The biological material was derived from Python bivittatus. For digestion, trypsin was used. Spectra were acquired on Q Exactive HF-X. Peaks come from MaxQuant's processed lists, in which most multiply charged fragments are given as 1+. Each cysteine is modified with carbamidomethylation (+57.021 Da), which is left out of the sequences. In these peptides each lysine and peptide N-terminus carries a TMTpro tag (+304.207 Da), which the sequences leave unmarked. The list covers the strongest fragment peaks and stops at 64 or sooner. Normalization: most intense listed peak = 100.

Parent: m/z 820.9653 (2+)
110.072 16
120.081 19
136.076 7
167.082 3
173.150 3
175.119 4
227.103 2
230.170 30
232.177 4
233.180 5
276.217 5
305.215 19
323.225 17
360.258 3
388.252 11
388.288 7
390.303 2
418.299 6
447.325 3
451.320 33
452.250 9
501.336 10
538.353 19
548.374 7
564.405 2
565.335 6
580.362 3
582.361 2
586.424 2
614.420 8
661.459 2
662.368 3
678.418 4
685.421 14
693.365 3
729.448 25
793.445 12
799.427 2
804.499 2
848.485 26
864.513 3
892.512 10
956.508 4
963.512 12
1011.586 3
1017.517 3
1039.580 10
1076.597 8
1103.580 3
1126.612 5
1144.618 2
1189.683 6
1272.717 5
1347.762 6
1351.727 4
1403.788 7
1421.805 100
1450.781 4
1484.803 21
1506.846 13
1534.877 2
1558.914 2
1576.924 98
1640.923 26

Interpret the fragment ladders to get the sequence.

The precursor is at m/z 820.9653, its charge is 2+, and its neutral mass is 1639.916 Da.

In the y series, reading runs from the C-terminus and begins at water plus a proton (19.018):
y1 451.320: +432.302 = K(+304.21)
y2 538.353: +87.033 = S
y3 685.421: +147.068 = F
y4 848.485: +163.064 = Y
y5 963.512: +115.027 = D
y6 1076.597: +113.085 = L/I
y7 1189.683: +113.086 = L/I
From: last y ion; to: whole peptide (MH+); difference: 451.24 = M(+15.99) with the terminal +304.21

Series: b; read from: N-terminus; start: a proton (1.007):
b1 452.250: +451.243 = M(+15.99) with the terminal +304.21
b2 565.335: +113.085 = L/I
b3 678.418: +113.083 = L/I
b4 793.445: +115.027 = D
b5 956.508: +163.063 = Y
b6 1103.580: +147.072 = F
Subtract the last b ion from the whole peptide (MH+, less water): 519.33 = a gap that could be K(+304.21) + S

Matched to M(+15.99)LLDYFSK, 1639.914 Da calc. Caveat: nothing in these steps tells L from I.

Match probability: 0.99
Assigned peaks:
- y1, 451.320
- y4, 848.485
- precursor, 1640.923
- b4-CH4SO, 729.448
- imm. F, 120.081
- whole tag, 305.215
- y2, 538.353
- y3, 685.421
- y5, 963.512
- b4, 793.445
- b6-CH4SO, 1039.580
- b5-CH4SO, 892.512
- b2-CH4SO, 501.336
- b1, 452.250
- y6, 1076.597
- b3-CH4SO, 614.420
- imm. Y, 136.076
- b2, 565.335
- y7, 1189.683
- b7-CH4SO, 1126.612
- b5, 956.508
- b3, 678.418
- b6, 1103.580